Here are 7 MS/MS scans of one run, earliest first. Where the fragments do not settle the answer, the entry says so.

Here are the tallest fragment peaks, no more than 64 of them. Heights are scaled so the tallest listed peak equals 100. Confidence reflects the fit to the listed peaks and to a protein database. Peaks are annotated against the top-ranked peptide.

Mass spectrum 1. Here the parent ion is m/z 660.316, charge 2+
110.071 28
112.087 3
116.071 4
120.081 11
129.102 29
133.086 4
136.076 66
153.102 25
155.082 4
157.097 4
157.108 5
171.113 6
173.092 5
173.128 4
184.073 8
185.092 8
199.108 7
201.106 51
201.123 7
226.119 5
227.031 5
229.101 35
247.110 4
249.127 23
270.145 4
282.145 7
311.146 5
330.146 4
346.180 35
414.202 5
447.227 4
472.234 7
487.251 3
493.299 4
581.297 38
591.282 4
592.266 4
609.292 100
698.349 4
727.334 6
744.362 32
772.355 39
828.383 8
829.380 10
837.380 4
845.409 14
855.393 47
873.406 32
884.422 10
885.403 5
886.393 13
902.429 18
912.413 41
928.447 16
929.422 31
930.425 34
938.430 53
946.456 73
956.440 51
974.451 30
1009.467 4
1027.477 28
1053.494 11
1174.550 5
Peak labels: 249.127 = y2, 346.180 = y3, 447.227 = y4, 472.234 = b4, 609.292 = b5, 772.355 = b6, 873.406 = b7, 974.451 = b8, 591.282 = b5-H2O, 592.266 = b5-NH3, 855.393 = b7-H2O, 956.440 = b8-H2O, 1053.494 = b9-H2O, 581.297 = a5, 744.362 = a6, 845.409 = a7, 946.456 = a8, 171.113 = int. TP-CO, 199.108 = int. TP, 201.106 = int. PM-CO, 229.101 = int. PM, 330.146 = int. TPM, 110.071 = imm H, 112.087 = imm R-NH3, 136.076 = imm Y
Call: RPMSHYTTPMV
ID confidence: 0.99
Calculated monoisotopic mass: 1318.6162 Da; Species: Homo sapiens

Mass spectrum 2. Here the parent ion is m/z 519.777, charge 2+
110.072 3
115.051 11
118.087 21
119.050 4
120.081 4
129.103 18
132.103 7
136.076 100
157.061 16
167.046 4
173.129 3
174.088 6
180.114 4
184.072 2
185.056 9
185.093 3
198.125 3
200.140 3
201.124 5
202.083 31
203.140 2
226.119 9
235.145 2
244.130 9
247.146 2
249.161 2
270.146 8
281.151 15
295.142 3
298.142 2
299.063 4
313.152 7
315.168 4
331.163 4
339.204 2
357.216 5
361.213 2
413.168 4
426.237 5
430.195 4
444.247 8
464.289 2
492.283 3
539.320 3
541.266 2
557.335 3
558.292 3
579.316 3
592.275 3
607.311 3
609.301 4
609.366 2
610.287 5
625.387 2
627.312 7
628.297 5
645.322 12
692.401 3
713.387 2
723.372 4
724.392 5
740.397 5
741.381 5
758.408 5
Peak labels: 118.087 = y1, 281.151 = y2, 609.366 = y5, 724.392 = y6, 202.083 = b2, 315.168 = b3, 430.195 = b4, 558.292 = b5, 645.322 = b6, 758.408 = b7, 184.072 = b2-H2O, 185.056 = b2-NH3, 298.142 = b3-NH3, 413.168 = b4-NH3, 541.266 = b5-NH3, 627.312 = b6-H2O, 628.297 = b6-NH3, 740.397 = b7-H2O, 741.381 = b7-NH3, 174.088 = a2, 173.129 = int. SL-CO, 201.124 = int. SL, 244.130 = int. DK, 313.152 = int. DKS-H2O, 331.163 = int. DKS, 357.216 = int. IDK, 444.247 = int. IDKS, 492.283 = int. KSLY, 136.076 = imm Y
Call: SNIDKSLYV
ID confidence: 0.98
Calculated monoisotopic mass: 1037.5393 Da; Species: Homo sapiens

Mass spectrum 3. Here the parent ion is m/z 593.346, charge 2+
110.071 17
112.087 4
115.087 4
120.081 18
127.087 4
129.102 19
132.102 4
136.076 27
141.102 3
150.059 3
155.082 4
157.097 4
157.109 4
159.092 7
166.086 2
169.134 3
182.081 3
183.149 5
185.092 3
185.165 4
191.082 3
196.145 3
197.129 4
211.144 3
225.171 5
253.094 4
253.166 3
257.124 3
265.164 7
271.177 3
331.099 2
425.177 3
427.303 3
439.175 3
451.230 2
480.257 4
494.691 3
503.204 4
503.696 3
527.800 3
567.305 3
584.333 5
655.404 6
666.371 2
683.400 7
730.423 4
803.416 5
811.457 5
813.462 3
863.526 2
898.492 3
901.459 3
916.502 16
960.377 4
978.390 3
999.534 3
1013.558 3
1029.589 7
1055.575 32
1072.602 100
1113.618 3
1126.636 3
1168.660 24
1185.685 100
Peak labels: none made
Call: unassigned

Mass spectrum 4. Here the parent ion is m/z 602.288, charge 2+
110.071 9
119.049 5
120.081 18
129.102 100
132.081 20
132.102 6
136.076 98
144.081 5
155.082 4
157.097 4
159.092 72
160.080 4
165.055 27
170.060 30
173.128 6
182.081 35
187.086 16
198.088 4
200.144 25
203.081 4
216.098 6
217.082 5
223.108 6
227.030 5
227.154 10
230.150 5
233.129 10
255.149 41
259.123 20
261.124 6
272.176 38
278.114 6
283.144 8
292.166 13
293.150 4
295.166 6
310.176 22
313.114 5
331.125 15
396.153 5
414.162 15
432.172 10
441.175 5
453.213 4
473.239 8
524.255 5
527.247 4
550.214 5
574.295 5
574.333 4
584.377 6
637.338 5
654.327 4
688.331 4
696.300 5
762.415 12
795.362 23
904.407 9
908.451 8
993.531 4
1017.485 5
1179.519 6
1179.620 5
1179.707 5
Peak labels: 182.081 = y1, 310.176 = y2, 473.239 = y3, 688.331 = y5, 904.407 = y7, 1017.485 = y8, 292.166 = y2-H2O, 293.150 = y2-NH3, 272.176 = a2, 313.114 = int. TDN-H2O, 331.125 = int. TDN, 432.172 = int. TDNT, 136.076 = imm Y, 159.092 = imm W
Call: WLTDNTYKY
ID confidence: 0.99
Calculated monoisotopic mass: 1202.5608 Da; Species: Homo sapiens

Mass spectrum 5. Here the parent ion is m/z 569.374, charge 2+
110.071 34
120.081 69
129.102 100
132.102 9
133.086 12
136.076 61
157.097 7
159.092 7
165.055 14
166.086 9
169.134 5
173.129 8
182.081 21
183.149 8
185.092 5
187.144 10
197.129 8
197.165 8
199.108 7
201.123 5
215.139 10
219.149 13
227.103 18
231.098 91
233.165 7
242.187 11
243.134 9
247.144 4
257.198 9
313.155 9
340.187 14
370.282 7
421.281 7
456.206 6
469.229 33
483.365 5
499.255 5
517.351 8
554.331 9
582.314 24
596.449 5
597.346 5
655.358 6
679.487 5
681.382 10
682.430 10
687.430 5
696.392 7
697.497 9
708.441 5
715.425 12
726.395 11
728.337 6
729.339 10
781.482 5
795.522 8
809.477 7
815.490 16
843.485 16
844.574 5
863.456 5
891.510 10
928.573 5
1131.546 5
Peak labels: 166.086 = y1, 313.155 = y2, 554.331 = y4, 682.430 = y5, 120.081 = imm F
Call: KTIIKKLFF
ID confidence: 0.85
Calculated monoisotopic mass: 1136.7322 Da; Species: Homo sapiens

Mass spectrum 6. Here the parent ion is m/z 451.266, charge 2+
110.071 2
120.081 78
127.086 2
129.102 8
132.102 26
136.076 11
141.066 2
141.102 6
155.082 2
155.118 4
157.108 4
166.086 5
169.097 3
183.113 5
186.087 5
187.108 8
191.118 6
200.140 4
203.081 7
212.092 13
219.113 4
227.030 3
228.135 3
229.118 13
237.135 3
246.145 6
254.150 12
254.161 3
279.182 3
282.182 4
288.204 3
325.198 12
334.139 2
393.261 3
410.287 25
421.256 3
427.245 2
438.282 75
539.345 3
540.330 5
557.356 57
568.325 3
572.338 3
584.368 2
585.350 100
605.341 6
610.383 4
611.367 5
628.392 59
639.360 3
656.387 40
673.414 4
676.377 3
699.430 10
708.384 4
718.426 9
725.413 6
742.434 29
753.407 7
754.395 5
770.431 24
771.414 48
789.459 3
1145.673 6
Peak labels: 132.102 = y1, 246.145 = y2, 254.161 = b2, 325.198 = b3, 438.282 = b4, 585.350 = b5, 656.387 = b6, 770.431 = b7, 228.135 = y2-H2O, 229.118 = y2-NH3, 237.135 = b2-NH3, 421.256 = b4-NH3, 568.325 = b5-NH3, 639.360 = b6-NH3, 753.407 = b7-NH3, 410.287 = a4, 557.356 = a5, 628.392 = a6, 742.434 = a7, 141.102 = int. PA-CO, 169.097 = int. PA, 186.087 = int. AN, 191.118 = int. FA-CO, 219.113 = int. FA, 282.182 = int. PAL, 120.081 = imm F
Call: RPALFANL
ID confidence: 0.99
Calculated monoisotopic mass: 900.5181 Da; Species: Homo sapiens

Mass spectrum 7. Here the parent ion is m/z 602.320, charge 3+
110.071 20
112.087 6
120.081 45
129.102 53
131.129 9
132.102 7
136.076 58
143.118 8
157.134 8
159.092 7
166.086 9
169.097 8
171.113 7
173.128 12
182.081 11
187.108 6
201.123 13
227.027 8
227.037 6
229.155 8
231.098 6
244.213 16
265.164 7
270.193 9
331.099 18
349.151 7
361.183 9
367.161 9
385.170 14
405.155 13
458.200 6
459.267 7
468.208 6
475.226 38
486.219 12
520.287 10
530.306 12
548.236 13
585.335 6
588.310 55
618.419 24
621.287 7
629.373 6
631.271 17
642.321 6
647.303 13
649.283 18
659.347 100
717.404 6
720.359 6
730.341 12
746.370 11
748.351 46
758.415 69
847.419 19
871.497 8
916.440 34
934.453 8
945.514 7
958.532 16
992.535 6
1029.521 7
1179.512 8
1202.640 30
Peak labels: 361.183 = y3, 475.226 = y4, 588.310 = y5, 659.347 = y6, 758.415 = y7, 871.497 = y8, 958.532 = y9, 486.219 = b5, 649.283 = b6, 748.351 = b7, 847.419 = b8, 934.453 = b9, 458.200 = y4-NH3, 642.321 = y6-NH3, 468.208 = b5-H2O, 631.271 = b6-H2O, 730.341 = b7-H2O, 916.440 = b9-H2O, 1029.521 = b10-H2O, 171.113 = a2, 621.287 = a6, 720.359 = a7, 169.097 = int. VS-H2O, 173.128 = int. SI-CO, 187.108 = int. VS, 201.123 = int. SI, 231.098 = int. TE, 385.170 = int. PGTE, 548.236 = int. PGTEY, 647.303 = int. PGTEYV, 112.087 = imm R-NH3, 136.076 = imm Y
Call: TPGTEYVVSIVALNGRE
ID confidence: 0.98
Calculated monoisotopic mass: 1803.9367 Da; Species: Homo sapiens

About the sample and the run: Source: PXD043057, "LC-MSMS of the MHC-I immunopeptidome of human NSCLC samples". This one is from Homo sapiens. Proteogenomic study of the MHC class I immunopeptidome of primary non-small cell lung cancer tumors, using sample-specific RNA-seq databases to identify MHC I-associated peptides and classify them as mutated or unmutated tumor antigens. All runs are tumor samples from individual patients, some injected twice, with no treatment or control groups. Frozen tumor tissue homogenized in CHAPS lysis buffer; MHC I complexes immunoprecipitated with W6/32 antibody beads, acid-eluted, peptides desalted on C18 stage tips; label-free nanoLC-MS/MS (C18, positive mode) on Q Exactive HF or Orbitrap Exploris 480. Sample details: material: lung tumor tissue; clinical group: non-small cell lung carcinoma; extract: MHC class I immunoprecipitation (W6/32), eluted peptides. Enzyme field: none; sample not digested.